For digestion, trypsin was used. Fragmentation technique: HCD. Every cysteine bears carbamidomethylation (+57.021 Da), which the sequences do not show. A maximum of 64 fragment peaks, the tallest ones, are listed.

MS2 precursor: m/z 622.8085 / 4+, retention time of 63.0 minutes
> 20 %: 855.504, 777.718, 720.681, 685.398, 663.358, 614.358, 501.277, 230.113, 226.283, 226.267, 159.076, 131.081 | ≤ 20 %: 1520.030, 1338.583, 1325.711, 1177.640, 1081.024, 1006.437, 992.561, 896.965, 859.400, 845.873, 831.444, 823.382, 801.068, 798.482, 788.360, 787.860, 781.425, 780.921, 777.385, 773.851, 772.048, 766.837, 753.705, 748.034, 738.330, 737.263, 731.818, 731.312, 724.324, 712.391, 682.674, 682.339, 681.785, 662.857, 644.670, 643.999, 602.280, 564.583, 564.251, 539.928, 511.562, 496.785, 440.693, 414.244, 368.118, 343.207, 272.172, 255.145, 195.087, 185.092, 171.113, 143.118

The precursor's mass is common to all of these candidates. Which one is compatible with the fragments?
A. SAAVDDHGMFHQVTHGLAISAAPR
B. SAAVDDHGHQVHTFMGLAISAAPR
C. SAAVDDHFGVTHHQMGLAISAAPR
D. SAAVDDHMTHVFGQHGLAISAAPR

Select D (SAAVDDHMTHVFGQHGLAISAAPR). How many b and y ions match? 22 for A, 20 for B, 20 for C and 26 for D.

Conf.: 99%
Marked peaks: 131.08 is a2 | 143.12 is AV-CO internal | 159.08 is b2 | 171.11 is AV internal | 195.09 is HG internal | 230.11 is b3 | 255.15 is y2-NH3 | 272.17 is y2 | 343.21 is y3 | 368.12 is DDH internal | 414.24 is y4 | 496.79 is y10^2 | 501.28 is y5 | 564.25 is b16^3 | 564.58 is b16^3 isotope | 614.36 is y6 | 644.00 is y18^3 | 662.86 is y13^2 | 663.36 is y13^2 isotope | 682.34 is y19^3 | 682.67 is y19^3 isotope | 685.40 is y7 | 712.39 is y14^2 | 720.68 is y20^3 | 753.71 is y21^3 | 777.39 is y22^3 | 780.92 is y15^2 | 781.43 is y15^2 isotope | 798.48 is y8 | 801.07 is y23^3 | 831.44 is y16^2 | 845.87 is b16^2 | 855.50 is y9 | 896.97 is y17^2 | 992.56 is y10 | 1177.64 is y12